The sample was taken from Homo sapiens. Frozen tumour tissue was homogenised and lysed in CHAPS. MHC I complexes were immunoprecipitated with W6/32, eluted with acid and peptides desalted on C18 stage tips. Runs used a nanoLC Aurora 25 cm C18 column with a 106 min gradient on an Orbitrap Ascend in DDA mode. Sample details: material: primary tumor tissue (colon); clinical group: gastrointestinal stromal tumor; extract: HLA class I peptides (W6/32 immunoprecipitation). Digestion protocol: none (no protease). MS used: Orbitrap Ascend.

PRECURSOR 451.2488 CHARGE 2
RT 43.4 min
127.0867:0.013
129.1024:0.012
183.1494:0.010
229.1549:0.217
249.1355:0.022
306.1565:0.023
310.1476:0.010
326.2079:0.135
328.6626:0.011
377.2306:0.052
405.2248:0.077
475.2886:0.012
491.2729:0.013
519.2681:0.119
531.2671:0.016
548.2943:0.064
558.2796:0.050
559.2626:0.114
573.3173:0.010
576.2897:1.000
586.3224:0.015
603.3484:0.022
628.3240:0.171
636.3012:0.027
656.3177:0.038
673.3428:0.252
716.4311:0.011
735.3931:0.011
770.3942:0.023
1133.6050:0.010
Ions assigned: 229.1549 y2+, 326.2079 y3+, 491.2729 a6+, 519.2681 b6+, 548.2943 a7+, 558.2796 b7-H2O+, 576.2897 b7+, 673.3428 b8+, 770.3942 b9+
Interpretation: HAAAAPGPPL (highly likely, 90%)
Calculated mass: 900.4818 Da; Share of listed intensity explained: 73%; Bond coverage: 4 of 9; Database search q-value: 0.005; Protein match: Forkhead box protein E3 (FOXE3, Q13461); Residues: 175-184; Species: Homo sapiens; Measured neutral mass: 900.483 Da